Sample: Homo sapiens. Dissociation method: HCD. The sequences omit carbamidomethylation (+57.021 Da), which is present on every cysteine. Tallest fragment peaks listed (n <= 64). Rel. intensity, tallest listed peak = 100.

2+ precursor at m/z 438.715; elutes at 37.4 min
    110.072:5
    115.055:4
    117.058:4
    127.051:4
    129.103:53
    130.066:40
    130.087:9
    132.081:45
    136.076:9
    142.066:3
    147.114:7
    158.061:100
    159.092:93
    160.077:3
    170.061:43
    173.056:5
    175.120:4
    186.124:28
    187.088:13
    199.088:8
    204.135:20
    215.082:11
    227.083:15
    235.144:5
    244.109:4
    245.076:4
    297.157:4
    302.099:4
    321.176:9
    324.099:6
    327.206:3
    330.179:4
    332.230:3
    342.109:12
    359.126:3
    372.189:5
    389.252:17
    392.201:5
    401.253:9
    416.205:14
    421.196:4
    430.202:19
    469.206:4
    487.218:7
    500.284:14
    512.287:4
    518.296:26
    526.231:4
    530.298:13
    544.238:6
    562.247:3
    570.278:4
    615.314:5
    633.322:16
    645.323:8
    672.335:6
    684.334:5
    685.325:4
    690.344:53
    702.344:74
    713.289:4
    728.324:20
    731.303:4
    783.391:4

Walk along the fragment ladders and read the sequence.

A neutral mass of 875.415 Da follows from the precursor at m/z 438.715 with charge 2+.

y series from the C-terminal end, starting value H2O + H+ (19.018):
y1 147.114: +128.096 = K
y2 204.135: +57.021 = G
y3 332.230: +128.095 = K
y4 389.252: +57.022 = G
y5 518.296: +129.044 = E
y6 633.322: +115.026 = D
y7 690.344: +57.022 = G
Gap from the last y ion to MH+: 186.08 = W

The matched peptide is WGDEGKGK, calculated mass 875.414 Da.

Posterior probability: 99%
Fragment assignments: y1 at 147.114, y2 at 204.135, y3 at 332.230, y4 at 389.252, y5 at 518.296, y6 at 633.322, y7 at 690.344, b2 at 244.109, y1-H2O at 129.103, y1-NH3 at 130.087, y2-H2O at 186.124, y5-H2O at 500.284, y6-H2O at 615.314, y7-H2O at 672.335, b7-NH3 at 713.289, p-NH3^2+ at 430.202, int(GDE) at 302.099, int(EGKG) at 372.189, W immonium at 159.092